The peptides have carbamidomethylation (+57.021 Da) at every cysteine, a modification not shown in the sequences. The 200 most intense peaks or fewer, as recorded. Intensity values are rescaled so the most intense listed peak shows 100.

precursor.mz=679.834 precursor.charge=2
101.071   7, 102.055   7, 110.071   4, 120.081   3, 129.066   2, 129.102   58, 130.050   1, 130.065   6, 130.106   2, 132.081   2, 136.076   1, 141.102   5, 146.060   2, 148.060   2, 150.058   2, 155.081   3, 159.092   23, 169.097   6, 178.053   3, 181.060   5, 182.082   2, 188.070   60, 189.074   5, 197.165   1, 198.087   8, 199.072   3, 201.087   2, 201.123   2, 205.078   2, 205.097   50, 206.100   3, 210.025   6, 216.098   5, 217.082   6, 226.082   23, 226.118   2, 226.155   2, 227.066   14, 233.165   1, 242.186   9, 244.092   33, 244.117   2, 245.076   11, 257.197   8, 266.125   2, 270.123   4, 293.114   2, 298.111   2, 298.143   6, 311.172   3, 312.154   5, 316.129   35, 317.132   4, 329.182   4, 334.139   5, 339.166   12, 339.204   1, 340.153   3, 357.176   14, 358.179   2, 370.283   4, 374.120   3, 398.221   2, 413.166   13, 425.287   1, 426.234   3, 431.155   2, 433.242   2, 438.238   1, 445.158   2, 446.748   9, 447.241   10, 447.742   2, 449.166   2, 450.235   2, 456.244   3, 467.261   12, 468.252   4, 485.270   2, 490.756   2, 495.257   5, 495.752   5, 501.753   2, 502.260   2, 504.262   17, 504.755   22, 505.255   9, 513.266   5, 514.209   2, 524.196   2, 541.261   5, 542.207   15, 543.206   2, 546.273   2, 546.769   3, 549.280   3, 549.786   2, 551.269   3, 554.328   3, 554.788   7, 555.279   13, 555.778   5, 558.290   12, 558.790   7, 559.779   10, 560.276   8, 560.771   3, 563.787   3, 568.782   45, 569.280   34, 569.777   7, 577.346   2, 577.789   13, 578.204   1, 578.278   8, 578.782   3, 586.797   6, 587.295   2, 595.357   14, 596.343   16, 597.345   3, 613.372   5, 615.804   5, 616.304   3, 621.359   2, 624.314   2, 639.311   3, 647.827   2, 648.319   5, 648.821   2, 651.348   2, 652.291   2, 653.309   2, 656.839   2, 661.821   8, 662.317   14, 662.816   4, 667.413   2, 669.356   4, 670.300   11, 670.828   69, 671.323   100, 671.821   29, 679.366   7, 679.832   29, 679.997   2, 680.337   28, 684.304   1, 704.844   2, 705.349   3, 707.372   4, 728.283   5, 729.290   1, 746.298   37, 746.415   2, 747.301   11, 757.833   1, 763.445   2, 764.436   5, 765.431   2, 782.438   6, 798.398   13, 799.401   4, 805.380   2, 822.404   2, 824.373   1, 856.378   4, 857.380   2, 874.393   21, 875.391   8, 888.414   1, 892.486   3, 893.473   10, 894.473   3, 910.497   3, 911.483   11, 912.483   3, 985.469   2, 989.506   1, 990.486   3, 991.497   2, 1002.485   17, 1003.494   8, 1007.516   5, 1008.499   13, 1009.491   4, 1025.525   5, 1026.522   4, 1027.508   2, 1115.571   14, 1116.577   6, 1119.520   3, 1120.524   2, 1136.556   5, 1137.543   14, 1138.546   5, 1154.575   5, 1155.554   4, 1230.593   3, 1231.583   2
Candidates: {"QDIKKPAEDEW": "99%"}
PTMs: none
Monoisotopic mass: 1357.6514 Da
Share of listed intensity explained: 69%
Protein's organism: Homo sapiens
Observed mass: 1357.653 Da
Peak labels: 671.323 [precursor-NH3(2+)] | 670.828 [precursor-H2O(2+)] | 205.097 [y1] | 568.782 [b10-H2O(2+)] | 746.298 [y6] | 316.129 [y2-H2O] | 569.280 [b10-H2O(2+) M+1] | 244.092 [b2] | 671.821 [precursor-NH3(2+) M+1] | 679.832 [precursor(2+)] | 680.337 [precursor(2+) M+1] | 159.092 [Imm-W] | 226.082 [b2-H2O] | 504.755 [b9-NH3(2+)] | 874.393 [y7] | 1002.485 [y8] | 504.262 [b9-H2O(2+)] | 596.343 [b5-NH3] | 542.207 [internal PAEDE] | 227.066 [b2-NH3] | 357.176 [b3] | 1115.571 [y9] | 1137.543 [b10-NH3] | 595.357 [b5-H2O] | 1008.499 [b9-NH3] | 413.166 [internal PAED] | 577.789 [b10(2+)] | 558.290 [y9(2+)] | 339.166 [b3-H2O] | 467.261 [b4-H2O] | 245.076 [internal ED] | 747.301 [y6 M+1] | 893.473 [b8-NH3] | 447.241 [b8-NH3(2+)] | 446.748 [b8-H2O(2+)] | 242.186 [internal IK] | 505.255 [b9-NH3(2+) M+1] | 1003.494 [y8 M+1] | 257.197 [internal KK] | 875.391 [y7 M+1] | 558.790 [y9(2+) M+1] | 569.777 [b10-H2O(2+) M+2] | 101.071 [a1] | 102.055 [Imm-E] | 1116.577 [y9 M+1] | 169.097 [internal PA] | 217.082 [internal ED-CO] | 334.139 [y2] | 1136.556 [b10-H2O] | 728.283 [y6-H2O] | 216.098 [a2] | 764.436 [b7-NH3] | 513.266 [b9(2+)] | 1007.516 [b9-H2O] | 613.372 [b5] | 1138.546 [b10-NH3 M+1] | 615.804 [y10(2+)] | 1025.525 [b9] | 141.102 [internal PA-CO] | 1154.575 [b10] | 1026.522 [b9 M+1] | 856.378 [y7-H2O] | 317.132 [y2-H2O M+1] | 329.182 [a3] | 370.283 [internal IKK] | 892.486 [b8-H2O] | 910.497 [b8] | 1230.593 [y10] | 206.100 [y1 M+1] | 597.345 [b5-NH3 M+1] | 374.120 [internal EDE] | 616.304 [y10(2+) M+1] | 894.473 [b8-NH3 M+1] | 549.280 [y9-H2O(2+)] | 340.153 [b3-NH3] | 426.234 [internal KPAE] | 445.158 [internal AEDE] | 485.270 [b4] | 549.786 [y9-H2O(2+) M+1] | 447.742 [b8-NH3(2+) M+1] | 501.753 [y8(2+)] | 431.155 [y3-H2O] | 985.469 [y8-NH3] | 449.166 [y3] | 201.087 [internal AE] | 857.380 [y7-H2O M+1] | 358.179 [b3 M+1] | 763.445 [b7-H2O] | 226.155 [internal KP] | 543.206 [internal PAEDE M+1] | 425.287 [internal KKPA] | 729.290 [y6-H2O M+1] | 578.204 [y4]

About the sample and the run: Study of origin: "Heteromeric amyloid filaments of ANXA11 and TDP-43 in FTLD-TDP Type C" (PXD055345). Biological source: Homo sapiens. Conditions of this sample: material: prefrontal cortex, sarkosyl-insoluble filament extract; clinical group: FTLD-TDP type C; extract: sarkosyl-insoluble, chymotrypsin digest; fraction: 1. Protein cleavage by chymotrypsin. Precursors were fragmented using HCD; instrument: Q Exactive Plus.